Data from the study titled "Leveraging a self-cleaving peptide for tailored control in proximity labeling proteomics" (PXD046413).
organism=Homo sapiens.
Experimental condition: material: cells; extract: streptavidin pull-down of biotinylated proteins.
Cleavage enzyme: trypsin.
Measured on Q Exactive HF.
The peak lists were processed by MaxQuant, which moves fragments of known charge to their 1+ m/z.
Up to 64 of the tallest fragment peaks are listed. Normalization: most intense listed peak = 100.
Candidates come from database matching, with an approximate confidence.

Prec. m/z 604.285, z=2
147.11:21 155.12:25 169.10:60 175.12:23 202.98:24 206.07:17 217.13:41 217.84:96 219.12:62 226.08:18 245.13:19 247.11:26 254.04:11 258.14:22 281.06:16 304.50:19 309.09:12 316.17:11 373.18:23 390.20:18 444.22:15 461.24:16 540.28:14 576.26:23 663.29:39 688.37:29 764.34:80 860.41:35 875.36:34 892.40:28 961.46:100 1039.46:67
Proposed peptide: APFQTSGENEK (confident, 99%)
Modified residues: none; Theoretical neutral mass: 1206.5517 Da; Observed mass: 1206.555 Da
Fragment matches: 147.11 y1, 169.10 b2, 217.13 PF-CO internal, 245.13 PF internal, 258.14 y2-H2O, 316.17 b3, 390.20 y3, 444.22 b4, 576.26 y5, 663.29 y6, 764.34 y7, 875.36 y8-NH3, 892.40 y8, 1039.46 y9